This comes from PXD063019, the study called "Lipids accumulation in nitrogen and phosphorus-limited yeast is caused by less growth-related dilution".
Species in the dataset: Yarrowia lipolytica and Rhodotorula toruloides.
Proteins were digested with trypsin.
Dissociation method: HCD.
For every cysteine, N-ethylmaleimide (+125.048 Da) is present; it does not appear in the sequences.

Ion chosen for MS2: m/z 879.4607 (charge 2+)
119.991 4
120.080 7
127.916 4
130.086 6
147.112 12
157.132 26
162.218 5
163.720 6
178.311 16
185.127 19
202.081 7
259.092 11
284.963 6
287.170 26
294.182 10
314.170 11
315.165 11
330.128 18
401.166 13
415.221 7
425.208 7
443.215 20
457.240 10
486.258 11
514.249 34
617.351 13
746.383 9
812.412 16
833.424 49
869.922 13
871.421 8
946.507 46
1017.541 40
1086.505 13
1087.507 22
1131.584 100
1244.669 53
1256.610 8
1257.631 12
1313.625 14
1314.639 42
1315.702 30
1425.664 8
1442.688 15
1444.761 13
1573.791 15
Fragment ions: y1+ +K (147.112); y5+ (617.351); y6+ +E (746.383); y7+ +S (833.424); y8+ +L (946.507); y9+ +A (1017.541); y10+ +N (1131.584); y11+ +I (1244.669); y12+ +A (1315.702); y13+ +E (1444.761); y14+ +E (1573.791); b2+ +AI (185.127); b3+ +E (314.170); b4+ +E (443.215); b5+ +A (514.249); b8+ +INA (812.412); y1-NH3+ (130.086); a2+ (157.132); int(EE) (259.092); int(EEA) (330.128)
Top hit: AIEEAINALSEEELVK [0.99]
Calculated mass: 1756.9095 Da
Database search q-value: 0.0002
Residues the ladder does not order: A1-I2, E12-V15
Likely co-fragmented peptide: SGGIQGGITNGEDIYFK, charge 2, m/z 878.43; its peaks: b3+ (202.081); y2+ (294.182); b4+ (315.165); y3+ (457.240); y7+ (871.421); y9+ (1086.505); y11+ (1256.610); y12+ (1313.625)